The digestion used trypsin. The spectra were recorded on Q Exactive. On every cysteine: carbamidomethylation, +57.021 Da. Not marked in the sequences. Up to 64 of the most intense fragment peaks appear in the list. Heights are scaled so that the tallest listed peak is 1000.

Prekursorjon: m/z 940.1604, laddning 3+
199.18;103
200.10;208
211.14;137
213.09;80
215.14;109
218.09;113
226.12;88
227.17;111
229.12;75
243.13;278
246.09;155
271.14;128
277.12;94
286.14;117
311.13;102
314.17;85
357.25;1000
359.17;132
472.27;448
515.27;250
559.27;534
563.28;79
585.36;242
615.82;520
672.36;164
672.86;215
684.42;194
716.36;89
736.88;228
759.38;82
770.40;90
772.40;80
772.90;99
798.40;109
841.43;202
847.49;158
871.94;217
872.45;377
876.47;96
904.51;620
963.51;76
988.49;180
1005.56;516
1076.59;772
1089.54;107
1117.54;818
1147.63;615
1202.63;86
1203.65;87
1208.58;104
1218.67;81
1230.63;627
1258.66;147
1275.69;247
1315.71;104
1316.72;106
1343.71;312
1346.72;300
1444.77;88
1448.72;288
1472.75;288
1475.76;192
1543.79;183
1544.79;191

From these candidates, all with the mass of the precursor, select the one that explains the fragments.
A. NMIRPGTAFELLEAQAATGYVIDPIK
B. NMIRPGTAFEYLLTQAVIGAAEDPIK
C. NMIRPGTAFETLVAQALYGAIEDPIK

Answer: A
How many b and y ions does each candidate match? 29 for A, 11 for B and 10 for C.

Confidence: 90%
Explained peaks: 357.25 (y3), 1117.54 (b10), 1076.59 (y10), 1230.63 (b11), 904.51 (y8), 1147.63 (y11), 559.27 (b10^2+), 615.82 (b11^2+), 1005.56 (y9), 472.27 (y4), 872.45 (b16^2+ 13C), 1343.71 (b12), 1346.72 (y13), 1472.75 (b13), 243.13 (int(EL)), 515.27 (b4), 1275.69 (y12), 585.36 (y5), 736.88 (b13^2+), 871.94 (b16^2+), 672.86 (b12^2+ 13C), 200.10 (int(AQ)), 841.43 (b8), 684.42 (y6), 1475.76 (y14), 1544.79 (b14 13C), 1543.79 (b14), 988.49 (b9), 672.36 (b12^2+), 847.49 (y7), 246.09 (b2), 1258.66 (y12-NH3), 211.14 (int(PI)), 359.17 (b3), 271.14 (int(AQA)), 218.09 (a2), 227.17 (int(LL)), 215.14 (int(EL-CO)), 1089.54 (a10), 1316.72 (a12 13C), 1315.71 (a12), 199.18 (int(LL-CO)), 772.90 (b14^2+ 13C), 277.12 (int(FE)), 770.40 (b7), 1202.63 (a11), 314.17 (int(LEA)), 213.09 (int(DP)), 772.40 (b14^2+), 229.12 (int(ID))